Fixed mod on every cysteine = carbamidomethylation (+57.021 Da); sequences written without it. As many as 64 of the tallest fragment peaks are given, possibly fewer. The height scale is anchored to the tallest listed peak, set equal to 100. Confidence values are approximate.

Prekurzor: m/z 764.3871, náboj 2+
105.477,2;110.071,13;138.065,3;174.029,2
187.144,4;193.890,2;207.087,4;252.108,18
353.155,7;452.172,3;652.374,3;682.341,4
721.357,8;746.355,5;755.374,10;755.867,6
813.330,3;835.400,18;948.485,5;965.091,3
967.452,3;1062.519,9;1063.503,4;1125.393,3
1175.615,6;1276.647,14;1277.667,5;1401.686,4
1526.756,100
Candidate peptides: {"HNTININPAYAGSR": "90%"}
Modified residues: none | Elemental formula: C65H102N22O21 | Mass error: +0.4 ppm | Matched intensity: 42% | Backbone bonds with an ion: 6 of 13 | Protein: Type IX secretion system membrane protein PorP/SprF (Fjoh_3951, A5FCV6) | Location: 28-41 | Protein's organism: Flavobacterium johnsoniae | Neutral mass: 1526.760 Da | Cleavage: one end was not made by the enzyme | Order not fixed by the main ion series: H1-N2, P8-R14
Fragment annotation: 721.357 -> y7, 835.400 -> y8 +N, 948.485 -> y9 +I, 1062.519 -> y10 +N, 1175.615 -> y11 +I, 1276.647 -> y12 +T, 252.108 -> b2 +HN, 353.155 -> b3 +T, 755.374 -> prec-18^2, 755.867 -> prec-17^2, 110.071 -> immonium H

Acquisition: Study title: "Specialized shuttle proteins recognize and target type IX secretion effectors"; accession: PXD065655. Derived from Flavobacterium johnsoniae. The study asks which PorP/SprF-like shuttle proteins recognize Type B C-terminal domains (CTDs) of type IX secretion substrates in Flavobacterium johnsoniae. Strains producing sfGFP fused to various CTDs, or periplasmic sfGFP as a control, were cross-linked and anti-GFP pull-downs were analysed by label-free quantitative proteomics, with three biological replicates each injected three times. Recorded for this sample: strain: CJ1827 (streptomycin-resistant derivative of ATCC 17061); material: cell lysate; medium: Casitone Yeast Extract (CYE); extract: anti-GFP co-immunoprecipitation after DSSO cross-linking. Digestion enzyme: trypsin. These spectra were measured on Q Exactive Plus. Where isotope peaks gave a fragment's charge, it was converted to its singly charged m/z.